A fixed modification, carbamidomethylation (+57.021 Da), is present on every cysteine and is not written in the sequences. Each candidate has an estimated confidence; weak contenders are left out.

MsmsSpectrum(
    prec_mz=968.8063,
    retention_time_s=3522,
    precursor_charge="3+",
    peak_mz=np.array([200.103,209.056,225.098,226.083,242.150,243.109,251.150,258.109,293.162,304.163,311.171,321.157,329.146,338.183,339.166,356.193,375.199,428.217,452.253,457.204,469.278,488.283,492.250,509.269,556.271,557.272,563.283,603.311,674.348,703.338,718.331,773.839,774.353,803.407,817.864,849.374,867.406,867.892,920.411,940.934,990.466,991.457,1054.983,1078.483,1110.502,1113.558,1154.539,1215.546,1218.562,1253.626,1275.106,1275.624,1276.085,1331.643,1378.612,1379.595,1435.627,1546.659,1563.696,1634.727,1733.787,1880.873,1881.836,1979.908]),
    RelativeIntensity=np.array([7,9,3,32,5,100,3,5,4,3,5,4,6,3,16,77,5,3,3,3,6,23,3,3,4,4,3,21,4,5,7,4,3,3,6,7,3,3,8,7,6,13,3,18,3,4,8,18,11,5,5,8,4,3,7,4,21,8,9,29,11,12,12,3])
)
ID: NQLLGAAQEVFVAQGYHSAAMDDIAER
Posterior probability: 99%
PTMs: none | Formula: C125H194N36O42S | Monoisotopic mass: 2903.3872 Da | Precursor mass error: +3.4 ppm | Bonds covered: 22 of 26 | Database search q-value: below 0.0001 | Source protein: TetR/AcrR family transcriptional regulator (OGH68_24145, A0ABY6IBK4) | Residues: 24-50 | Observed mass: 2903.397 Da
Matched peaks: y2 (304.163); y3 (375.199); y4 (488.283); y5 (603.311); y6 (718.331); y7 (849.374); y8 (920.411); y9 (991.457); y10 (1078.483); y11 (1215.546); y12 (1378.612); y13 (1435.627); y14 (1563.696); y15 (1634.727); y15^2 (817.864); y16 (1733.787); y16^2 (867.406); y17 (1880.873); y17^2 (940.934); y18 (1979.908); y18^2 (990.466); y19^2 (1054.983); y21^2 (1154.539); y23^2 (1218.562); y24^2 (1275.106); y25^2 (1331.643); b2 (243.109); b3 (356.193); b4 (469.278); y14-NH3 (1546.659); y14-NH3^2 (773.839); y20-NH3^2 (1110.502); b2-H2O (225.098); b2-NH3 (226.083); b3-H2O (338.183); b3-NH3 (339.166); b4-NH3 (452.253); b5-NH3 (509.269); internal AQ (200.103); internal QL (242.150); internal QE (258.109); internal AQE (329.146); internal AQEV (428.217)

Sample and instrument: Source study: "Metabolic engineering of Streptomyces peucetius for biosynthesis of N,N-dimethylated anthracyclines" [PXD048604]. The biological source of the sample is Streptomyces peucetius subsp. caesius. Protein digestion was performed with trypsin. Instrument and fragmentation method: Q Exactive HF, HCD.